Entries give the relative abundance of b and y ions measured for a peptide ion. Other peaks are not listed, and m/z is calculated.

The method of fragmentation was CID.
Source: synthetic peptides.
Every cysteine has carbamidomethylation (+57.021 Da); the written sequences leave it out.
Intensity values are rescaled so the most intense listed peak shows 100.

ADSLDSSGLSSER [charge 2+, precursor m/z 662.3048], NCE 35
274.103	10 [b3]
304.162	7 [y2]
324.669	1 [y6^2]
387.187	10 [b4]
391.194	41 [y3]
478.226	96 [y4]
502.214	30 [b5]
525.757	7 [y10^2]
569.273	32 [y11^2]
589.246	16 [b6]
591.310	18 [y5]
626.786	5 [y12^2]
648.331	69 [y6]
676.278	11 [b7]
733.300	7 [b8]
735.363	50 [y7]
822.395	73 [y8]
846.384	43 [b9]
933.416	21 [b10]
937.422	100 [y9]
1020.448	3 [b11]
1050.506	12 [y10]
1137.538	6 [y11]
1149.491	6 [b12]

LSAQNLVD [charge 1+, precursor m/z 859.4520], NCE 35
400.219	4 [b4]
460.240	2 [y4]
514.262	9 [b5]
588.299	4 [y5]
627.346	42 [b6]
659.336	6 [y6]
726.414	100 [b7]
746.368	1 [y7]

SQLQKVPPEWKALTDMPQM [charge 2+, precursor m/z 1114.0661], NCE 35
329.182	2 [b3]
375.170	12 [y3]
457.241	5 [b4]
506.210	9 [y4]
585.336	7 [b5]
684.404	67 [b6]
722.285	2 [y6]
772.368	1 [y13^2]
781.457	2 [b7]
803.951	1 [b14^2]
835.369	2 [y7]
861.465	4 [b15^2]
878.509	1 [b8]
885.950	1 [y15^2]
906.406	3 [y8]
926.985	8 [b16^2]
949.979	3 [y16^2]
975.511	4 [b17^2]
1006.521	4 [y17^2]
1007.552	9 [b9]
1034.501	5 [y9]
1039.541	19 [b18^2]
1070.550	2 [y18^2]
1193.631	4 [b10]
1220.580	8 [y10]
1321.726	5 [b11]
1349.623	2 [y11]
1392.763	3 [b12]
1446.676	3 [y12]
1505.848	7 [b13]
1543.728	100 [y13]
1606.895	3 [b14]
1642.797	8 [y14]
1721.922	15 [b15]
1770.892	2 [y15]
1852.963	15 [b16]

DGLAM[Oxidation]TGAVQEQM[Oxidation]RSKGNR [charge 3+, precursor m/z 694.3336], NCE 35
286.140	13 [b3]
346.183	1 [y3]
357.177	6 [b4]
432.727	2 [y7^2]
496.756	5 [y8^2]
504.212	4 [b5]
561.310	6 [y5]
605.260	3 [b6]
625.307	8 [y10^2]
662.281	3 [b7]
674.841	10 [y11^2]
710.360	12 [y12^2]
733.319	1 [b8]
738.870	40 [y13^2]
789.394	93 [y14^2]
862.912	96 [y15^2]
864.447	33 [y7]
898.431	100 [y16^2]
953.941	1 [b18^2]
954.973	2 [y17^2]

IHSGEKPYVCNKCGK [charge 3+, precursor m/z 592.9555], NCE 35
251.150	13 [b2]
338.182	1 [b3]
563.263	4 [y9^2]
606.303	1 [y5]
627.310	2 [y10^2]
720.342	11 [y12^2]
763.858	100 [y13^2]
766.333	2 [y6]
815.877	3 [b14^2]
832.388	2 [y14^2]
1125.518	2 [y9]

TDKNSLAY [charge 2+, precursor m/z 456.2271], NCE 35
182.081	72 [y1]
217.082	9 [b2]
253.118	33 [y2]
330.172	2 [b6^2]
345.177	2 [b3]
348.190	4 [y6^2]
366.202	15 [y3]
546.252	2 [b5]
567.277	2 [y5]
659.336	37 [b6]
695.372	22 [y6]
730.373	100 [b7]
810.399	2 [y7]

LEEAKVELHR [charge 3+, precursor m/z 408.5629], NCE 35
175.119	3 [y1]
213.135	4 [y3^2]
243.134	35 [b2]
277.656	2 [y4^2]
312.178	3 [y2]
327.190	4 [y5^2]
372.177	3 [b3]
391.238	5 [y6^2]
400.213	2 [b7^2]
425.262	4 [y3]
426.756	20 [y7^2]
443.214	1 [b4]
491.277	100 [y8^2]
525.285	2 [b9^2]
554.305	4 [y4]
555.799	39 [y9^2]
653.373	3 [y5]
799.420	2 [b7]